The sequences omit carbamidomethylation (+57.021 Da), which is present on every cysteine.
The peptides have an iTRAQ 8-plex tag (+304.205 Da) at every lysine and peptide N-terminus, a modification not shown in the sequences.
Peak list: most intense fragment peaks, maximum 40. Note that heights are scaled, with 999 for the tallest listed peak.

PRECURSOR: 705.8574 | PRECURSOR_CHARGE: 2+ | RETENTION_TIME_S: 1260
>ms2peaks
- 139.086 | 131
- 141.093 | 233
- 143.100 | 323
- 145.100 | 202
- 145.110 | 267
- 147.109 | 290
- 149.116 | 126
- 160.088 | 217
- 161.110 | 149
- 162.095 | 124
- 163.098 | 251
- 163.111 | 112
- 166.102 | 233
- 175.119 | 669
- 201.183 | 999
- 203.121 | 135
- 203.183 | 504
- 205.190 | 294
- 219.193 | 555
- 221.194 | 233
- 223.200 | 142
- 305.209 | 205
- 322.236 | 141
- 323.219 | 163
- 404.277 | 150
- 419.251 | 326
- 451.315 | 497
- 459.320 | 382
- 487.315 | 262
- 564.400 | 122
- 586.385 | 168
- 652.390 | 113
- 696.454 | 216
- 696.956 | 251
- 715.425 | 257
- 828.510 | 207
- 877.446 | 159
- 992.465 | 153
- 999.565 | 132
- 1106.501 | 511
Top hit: NACLNVMER - about even
Peak assignments: 175.119 -> y1; 992.465 -> y8; 419.251 -> b1; 877.446 -> b5

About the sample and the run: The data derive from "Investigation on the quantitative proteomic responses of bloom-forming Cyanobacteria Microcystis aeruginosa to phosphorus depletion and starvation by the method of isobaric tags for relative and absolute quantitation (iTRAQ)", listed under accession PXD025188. Organism: Microcystis aeruginosa. The sample: strain: FACHB-905; material: cells; medium: BG-11 with varied phosphorus; time: 7 days; mixed conditions: phosphorus 5.4 mg/L (2 replicates), 0.054 mg/L (3 replicates), 0 mg/L (3 replicates); fraction: SCX fraction 6. Digestion: trypsin. MS instrument: Q Exactive HF | fragmentation: HCD.